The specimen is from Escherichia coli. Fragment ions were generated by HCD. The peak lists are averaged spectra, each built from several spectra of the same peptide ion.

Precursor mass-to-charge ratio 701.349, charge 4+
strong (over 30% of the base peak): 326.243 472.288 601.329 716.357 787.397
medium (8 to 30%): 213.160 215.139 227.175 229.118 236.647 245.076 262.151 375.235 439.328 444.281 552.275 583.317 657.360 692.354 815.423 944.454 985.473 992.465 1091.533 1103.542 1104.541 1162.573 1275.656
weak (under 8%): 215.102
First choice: EITREYEAVAIGHMTAGGTVDEPISR, probability 0.90
Modified residues: none
Molecular formula: C119H192N34O42S
Bond coverage: 10 of 25
Order not shown by the fragments: E1-A8, G12-T19, S25-R26
Matched peaks: int. VD = 215.102, a2 = 215.139, y4++ = 236.647, int. DE = 245.076, y2 = 262.151, y3 = 375.235, y4 = 472.288, y5-H2O = 583.317, y5 = 601.329, y6 = 716.357, y7 = 815.423, b19-H2O++ = 985.473, b8 = 992.465, b9 = 1091.533, b10 = 1162.573, b11 = 1275.656